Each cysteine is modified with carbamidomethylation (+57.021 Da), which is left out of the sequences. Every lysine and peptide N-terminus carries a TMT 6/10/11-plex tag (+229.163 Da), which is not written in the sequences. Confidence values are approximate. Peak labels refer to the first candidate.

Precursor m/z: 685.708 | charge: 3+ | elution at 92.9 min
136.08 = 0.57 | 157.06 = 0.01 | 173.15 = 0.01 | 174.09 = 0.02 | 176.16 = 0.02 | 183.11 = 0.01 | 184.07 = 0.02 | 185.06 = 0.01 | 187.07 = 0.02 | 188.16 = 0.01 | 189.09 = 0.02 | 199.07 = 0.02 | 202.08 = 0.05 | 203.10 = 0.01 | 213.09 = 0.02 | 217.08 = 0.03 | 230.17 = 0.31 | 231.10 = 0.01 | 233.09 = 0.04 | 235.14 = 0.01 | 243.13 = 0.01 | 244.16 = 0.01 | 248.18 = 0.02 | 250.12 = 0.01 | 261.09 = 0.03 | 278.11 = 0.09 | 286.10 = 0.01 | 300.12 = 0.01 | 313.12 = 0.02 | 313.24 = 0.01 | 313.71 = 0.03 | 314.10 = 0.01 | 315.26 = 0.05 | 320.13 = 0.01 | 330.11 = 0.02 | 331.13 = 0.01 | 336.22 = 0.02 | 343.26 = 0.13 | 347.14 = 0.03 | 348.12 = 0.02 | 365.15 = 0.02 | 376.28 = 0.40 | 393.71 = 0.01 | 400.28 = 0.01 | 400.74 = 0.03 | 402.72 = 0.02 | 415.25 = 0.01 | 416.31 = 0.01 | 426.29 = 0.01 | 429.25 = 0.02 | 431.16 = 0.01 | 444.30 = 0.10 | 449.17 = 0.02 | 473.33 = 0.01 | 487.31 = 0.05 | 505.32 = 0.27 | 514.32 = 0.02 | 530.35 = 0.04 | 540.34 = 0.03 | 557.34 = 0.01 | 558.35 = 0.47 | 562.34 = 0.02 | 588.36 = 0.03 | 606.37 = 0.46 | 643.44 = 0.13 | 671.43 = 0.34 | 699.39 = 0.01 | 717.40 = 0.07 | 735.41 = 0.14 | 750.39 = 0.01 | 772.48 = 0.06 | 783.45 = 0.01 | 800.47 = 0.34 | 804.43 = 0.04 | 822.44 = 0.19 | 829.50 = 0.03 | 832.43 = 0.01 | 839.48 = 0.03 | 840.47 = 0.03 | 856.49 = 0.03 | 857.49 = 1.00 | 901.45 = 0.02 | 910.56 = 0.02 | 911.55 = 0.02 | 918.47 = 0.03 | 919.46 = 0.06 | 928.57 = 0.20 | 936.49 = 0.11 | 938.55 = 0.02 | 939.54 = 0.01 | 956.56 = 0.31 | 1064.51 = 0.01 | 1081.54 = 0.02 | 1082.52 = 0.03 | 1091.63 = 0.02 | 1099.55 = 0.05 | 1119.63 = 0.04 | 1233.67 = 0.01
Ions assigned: 136.08 [immonium Y], 174.09 [int. NS-CO], 184.07 [int. NS-H2O], 187.07 [int. EG], 189.09 [int. SE-CO], 199.07 [int. SE-H2O], 202.08 [int. NS], 203.10 [int. ET-CO], 213.09 [int. ET-H2O], 217.08 [int. SE], 230.17 [tag ion], 231.10 [int. ET], 243.13 [int. LE], 244.16 [y2-H2O 2+], 250.12 [int. YN-CO], 278.11 [int. YN], 313.12 [int. NSE-H2O], 315.26 [a1], 331.13 [int. NSE], 343.26 [b1], 347.14 [int. YNS-H2O], 365.15 [int. YNS], 376.28 [y1], 402.72 [y5-H2O 2+], 416.31 [a2], 426.29 [b2-H2O], 444.30 [b2], 487.31 [y2-H2O], 505.32 [y2], 530.35 [a3], 540.34 [b3-H2O], 558.35 [b3], 588.36 [y3-H2O], 606.37 [y3], 643.44 [a4], 671.43 [b4], 717.40 [y4-H2O], 735.41 [y4], 772.48 [a5], 783.45 [b5-NH3], 800.47 [b5], 804.43 [y5-H2O], 822.44 [y5], 829.50 [a6], 839.48 [b6-H2O], 840.47 [b6-NH3], 857.49 [b6], 918.47 [y6-H2O], 919.46 [y6-NH3], 928.57 [a7], 936.49 [y6], 938.55 [b7-H2O], 939.54 [b7-NH3], 956.56 [b7], 1081.54 [y7-H2O], 1082.52 [y7-NH3], 1091.63 [a8], 1099.55 [y7], 1119.63 [b8], 1233.67 [b9]
Proposed sequence: LTNLEGVYNSETEK
P(correct): 99%
Competing matches: -
PTMs: only the fixed ones | Calculated monoisotopic mass: 2054.0937 Da | Intensity explained: 91% | Backbone bonds with an ion: 13 of 13 | Observed mass: 2054.102 Da | Order not shown by the fragments: none

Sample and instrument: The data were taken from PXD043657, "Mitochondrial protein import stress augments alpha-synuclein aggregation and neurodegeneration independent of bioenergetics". Sampled organism(s): Mus musculus. Sample details: material: spinal cord, Triton X-100 insoluble fraction; extract: 0.5% Triton X-100 insoluble fraction. The digest was prepared with trypsin. Acquisition instrument: Orbitrap Fusion Lumos.